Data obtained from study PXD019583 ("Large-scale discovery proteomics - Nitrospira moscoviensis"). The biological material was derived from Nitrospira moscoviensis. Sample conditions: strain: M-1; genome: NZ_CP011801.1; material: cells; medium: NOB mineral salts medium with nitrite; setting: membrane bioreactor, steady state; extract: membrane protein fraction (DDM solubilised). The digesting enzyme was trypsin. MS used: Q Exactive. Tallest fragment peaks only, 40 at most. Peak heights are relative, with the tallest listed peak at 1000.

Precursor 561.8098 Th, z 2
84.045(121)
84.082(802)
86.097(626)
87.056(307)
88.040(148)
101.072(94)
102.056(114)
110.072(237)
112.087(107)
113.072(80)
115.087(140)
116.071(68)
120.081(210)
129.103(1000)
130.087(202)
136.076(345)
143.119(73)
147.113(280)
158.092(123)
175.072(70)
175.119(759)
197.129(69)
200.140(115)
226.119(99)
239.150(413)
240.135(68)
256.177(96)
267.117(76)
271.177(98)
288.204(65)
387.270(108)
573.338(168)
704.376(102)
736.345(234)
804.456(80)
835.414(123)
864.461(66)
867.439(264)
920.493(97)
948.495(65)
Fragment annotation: 175.119 is y1 +R | 288.204 is y2 +L | 387.270 is y3 +V | 573.338 is y5 +GE | 704.376 is y6 +M | 867.439 is y7 +Y | 256.177 is b2 +VR | 736.345 is b6 | 835.414 is b7 +V | 948.495 is b8 +L | 158.092 is y1-NH3 | 271.177 is y2-NH3 | 239.150 is b2-NH3 | 84.045 is E-H2O immonium | 86.097 is L/I immonium | 102.056 is E immonium | 112.087 is R-NH3 immonium | 136.076 is Y immonium
Ranking:
1) VRYMGEVLR	very high, 99%
Molecular formula: C49H83N15O13S
Calculated monoisotopic mass: 1121.6015 Da
Bond coverage: 6 of 8
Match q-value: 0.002
Species: Nitrospira moscoviensis
Peptide ends: one end was not made by the enzyme